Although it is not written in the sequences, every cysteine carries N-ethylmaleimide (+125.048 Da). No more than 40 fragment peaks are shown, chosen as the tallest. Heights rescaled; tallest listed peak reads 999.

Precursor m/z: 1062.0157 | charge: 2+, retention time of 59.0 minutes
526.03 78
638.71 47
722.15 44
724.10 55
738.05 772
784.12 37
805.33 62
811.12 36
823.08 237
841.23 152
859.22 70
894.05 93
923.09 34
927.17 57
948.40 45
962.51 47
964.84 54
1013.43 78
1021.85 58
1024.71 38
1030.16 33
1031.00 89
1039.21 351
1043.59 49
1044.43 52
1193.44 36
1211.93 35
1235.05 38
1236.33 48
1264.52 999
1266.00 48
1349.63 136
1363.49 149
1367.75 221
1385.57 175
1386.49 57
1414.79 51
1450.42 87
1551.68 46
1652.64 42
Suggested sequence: AGSAALTTSVPDSAGVPSDYTR
ID confidence: 90%
Modified residues: none; Calculated monoisotopic mass: 2122.0178 Da; Error: -0.5 ppm; Bond coverage: 6 of 21; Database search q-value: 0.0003
Explained peaks:
738.05,y6
841.23,b10-H2O
859.22,b10
894.05,y8
1264.52,y12
1363.49,y13
1385.57,b16
1386.49,b16 13C
1450.42,y14
1652.64,y16

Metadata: Digestion: trypsin. The instrument was Orbitrap Fusion Lumos, and the fragmentation method was CID. Fragment masses are of low resolution, good to about 0.5 m/z.